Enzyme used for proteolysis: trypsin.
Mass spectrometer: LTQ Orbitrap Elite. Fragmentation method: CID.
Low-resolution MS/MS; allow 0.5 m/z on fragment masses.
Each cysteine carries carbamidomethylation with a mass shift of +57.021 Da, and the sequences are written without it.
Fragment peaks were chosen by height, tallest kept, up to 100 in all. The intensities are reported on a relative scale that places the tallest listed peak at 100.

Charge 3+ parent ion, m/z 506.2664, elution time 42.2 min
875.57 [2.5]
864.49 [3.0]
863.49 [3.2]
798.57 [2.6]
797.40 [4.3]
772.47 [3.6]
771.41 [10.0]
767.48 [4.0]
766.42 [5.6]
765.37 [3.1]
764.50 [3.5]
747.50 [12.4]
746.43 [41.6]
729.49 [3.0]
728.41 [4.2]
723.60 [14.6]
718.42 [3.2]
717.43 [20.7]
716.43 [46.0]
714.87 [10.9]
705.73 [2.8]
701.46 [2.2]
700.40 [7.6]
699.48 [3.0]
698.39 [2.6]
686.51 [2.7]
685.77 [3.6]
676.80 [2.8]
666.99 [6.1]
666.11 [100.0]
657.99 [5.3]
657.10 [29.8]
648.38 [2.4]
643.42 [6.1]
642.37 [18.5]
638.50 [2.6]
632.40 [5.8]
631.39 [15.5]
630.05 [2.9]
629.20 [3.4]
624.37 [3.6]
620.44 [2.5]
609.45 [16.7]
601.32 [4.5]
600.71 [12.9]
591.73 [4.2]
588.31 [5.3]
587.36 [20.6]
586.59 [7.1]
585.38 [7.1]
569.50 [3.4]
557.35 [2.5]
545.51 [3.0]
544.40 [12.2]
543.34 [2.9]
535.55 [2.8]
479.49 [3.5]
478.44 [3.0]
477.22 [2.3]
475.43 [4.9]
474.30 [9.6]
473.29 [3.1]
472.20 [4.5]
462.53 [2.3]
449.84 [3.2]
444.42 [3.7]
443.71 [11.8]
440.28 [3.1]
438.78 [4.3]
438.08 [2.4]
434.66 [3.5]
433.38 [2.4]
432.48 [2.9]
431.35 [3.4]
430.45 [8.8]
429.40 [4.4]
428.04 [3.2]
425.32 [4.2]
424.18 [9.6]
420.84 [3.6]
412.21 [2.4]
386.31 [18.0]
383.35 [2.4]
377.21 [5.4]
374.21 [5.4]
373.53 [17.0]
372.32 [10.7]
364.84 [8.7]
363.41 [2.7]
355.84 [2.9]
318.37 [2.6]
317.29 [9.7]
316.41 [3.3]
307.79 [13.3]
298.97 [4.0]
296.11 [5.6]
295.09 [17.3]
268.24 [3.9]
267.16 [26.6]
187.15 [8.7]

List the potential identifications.
ADLKDVEDSNLGLK, high

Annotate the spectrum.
{"187.15": "b2", "317.29": "y3", "364.84": "y7-H2O^2", "386.31": "b7^2", "430.45": "y4", "431.35": "y4 iso1", "443.71": "b8^2", "543.34": "b5", "544.40": "y5", "609.45": "y11^2", "624.37": "b6-H2O", "631.39": "y6", "632.40": "y6 iso1", "642.37": "b6", "643.42": "b6 iso1", "657.10": "y12-H2O^2", "666.11": "y12^2", "723.60": "y13^2", "746.43": "y7", "747.50": "y7 iso1", "771.41": "b7", "772.47": "b7 iso1", "875.57": "y8"}

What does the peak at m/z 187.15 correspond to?
Ion: b2. m/z: 187.15. Corresponds to the first 2 residues (AD), charge 1+.

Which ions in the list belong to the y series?
y3, y4, y5, y6, y7, y8, y11, y12 and y13.

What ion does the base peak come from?
The ion observed at m/z 666.11 is y12^2. It represents the last 12 residues (LKDVEDSNLGLK), charge 2+.

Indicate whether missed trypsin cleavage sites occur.
Missed after K4; count 1.